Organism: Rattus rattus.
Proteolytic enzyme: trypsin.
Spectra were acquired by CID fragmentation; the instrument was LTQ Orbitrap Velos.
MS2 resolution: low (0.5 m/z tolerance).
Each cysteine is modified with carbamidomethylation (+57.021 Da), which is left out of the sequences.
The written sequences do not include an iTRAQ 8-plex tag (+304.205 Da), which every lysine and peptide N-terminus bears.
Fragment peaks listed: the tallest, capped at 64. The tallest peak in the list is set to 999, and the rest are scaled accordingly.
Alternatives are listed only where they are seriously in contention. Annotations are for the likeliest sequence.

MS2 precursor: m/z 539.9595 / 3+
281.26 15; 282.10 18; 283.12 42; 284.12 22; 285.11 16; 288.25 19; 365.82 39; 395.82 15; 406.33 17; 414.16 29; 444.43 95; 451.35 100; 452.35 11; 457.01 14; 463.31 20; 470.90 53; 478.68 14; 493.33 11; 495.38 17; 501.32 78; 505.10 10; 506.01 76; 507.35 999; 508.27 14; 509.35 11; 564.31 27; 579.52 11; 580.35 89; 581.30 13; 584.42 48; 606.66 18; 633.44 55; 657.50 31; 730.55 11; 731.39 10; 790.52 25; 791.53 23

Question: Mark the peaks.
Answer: {"507.35": "precursor-H3PO4+++", "451.35": "y1", "444.43": "y5++", "580.35": "y2", "633.44": "b4-H3PO4", "470.90": "b7-H3PO4++", "584.42": "b8++", "365.82": "b5-H3PO4++", "414.16": "b6-H3PO4++", "564.31": "b3", "790.52": "y4", "581.30": "y2 M+1", "452.35": "y1 M+1"}

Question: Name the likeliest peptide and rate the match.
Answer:
- TSAS(+79.97)PPLEK [confident]

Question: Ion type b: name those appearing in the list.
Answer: b3 and b8.

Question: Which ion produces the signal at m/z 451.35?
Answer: Peak m/z 451.35 -> y1: the last residue (K), charge 1+.

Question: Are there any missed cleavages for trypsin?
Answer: No missed cleavages.

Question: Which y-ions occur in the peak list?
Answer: y1, y2, y4 and y5.